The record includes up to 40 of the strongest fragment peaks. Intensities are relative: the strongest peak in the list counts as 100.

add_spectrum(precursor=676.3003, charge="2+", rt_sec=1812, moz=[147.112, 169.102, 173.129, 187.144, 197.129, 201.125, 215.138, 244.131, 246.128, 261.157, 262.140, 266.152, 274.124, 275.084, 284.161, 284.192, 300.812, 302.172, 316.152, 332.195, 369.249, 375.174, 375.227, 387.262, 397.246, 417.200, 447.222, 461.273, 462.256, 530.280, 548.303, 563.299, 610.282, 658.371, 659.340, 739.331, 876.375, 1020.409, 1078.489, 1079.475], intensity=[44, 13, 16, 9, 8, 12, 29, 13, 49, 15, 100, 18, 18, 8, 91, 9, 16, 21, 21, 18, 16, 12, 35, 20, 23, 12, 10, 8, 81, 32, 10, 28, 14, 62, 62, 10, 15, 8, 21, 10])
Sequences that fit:
  C(cam)LTTHEYDGQK, 99%
Mods: carbamidomethylation on C1
Calculated mass: 1350.5874 Da
Precursor error: -1.0 ppm
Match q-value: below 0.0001
Measured neutral mass: 1350.586 Da
Assigned peaks: y_1+ = 147.112, a_2+ = 246.128, b_2+ = 274.124, y_3+ = 332.195, b_3+ = 375.174, y_4+ = 447.222, y_5+ = 610.282, y_6+ = 739.331, y_7+ = 876.375, b_8+ = 1020.409, y_9+ = 1078.489

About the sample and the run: This sample is of Rattus norvegicus origin. Sample details: strain: Sprague-Dawley; material: liver; treatment: none (standard diet alone); dose: 0 mg/kg body weight; medium: standard diet; time: 12 weeks. Digestion protease: trypsin. For these measurements the instrument was Q Exactive and fragmentation was done by HCD.